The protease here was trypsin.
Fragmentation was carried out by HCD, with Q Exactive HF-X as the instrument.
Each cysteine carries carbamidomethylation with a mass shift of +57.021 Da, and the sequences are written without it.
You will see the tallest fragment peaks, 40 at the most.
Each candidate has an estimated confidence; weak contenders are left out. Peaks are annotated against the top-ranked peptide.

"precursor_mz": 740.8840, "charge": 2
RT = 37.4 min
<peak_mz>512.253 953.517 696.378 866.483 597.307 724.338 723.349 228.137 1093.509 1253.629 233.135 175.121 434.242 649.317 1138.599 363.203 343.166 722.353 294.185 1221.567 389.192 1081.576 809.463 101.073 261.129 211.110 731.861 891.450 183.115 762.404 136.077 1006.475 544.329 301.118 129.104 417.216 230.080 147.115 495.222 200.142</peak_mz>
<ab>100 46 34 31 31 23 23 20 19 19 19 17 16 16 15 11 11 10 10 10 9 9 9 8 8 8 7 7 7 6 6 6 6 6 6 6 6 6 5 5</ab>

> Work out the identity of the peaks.
175.12 [y1 +R]; 363.20 [y3 +ST]; 434.24 [y4 +A]; 597.31 [y5 +Y]; 696.38 [y6 +V]; 809.46 [y7 +I]; 866.48 [y8 +G]; 953.52 [y9 +S]; 1081.58 [y10 +Q]; 1138.60 [y11 +G]; 1253.63 [y12 +D]; 228.14 [b2 +LN]; 343.17 [b3 +D]; 417.22 [y4-NH3]; 211.11 [b2-NH3]; 200.14 [a2]; 230.08 [int ND]; 301.12 [int DGQ]; 101.07 [imm. Q]; 136.08 [imm. Y]

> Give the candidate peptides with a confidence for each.
LNDGQSGIVYASTR (very high)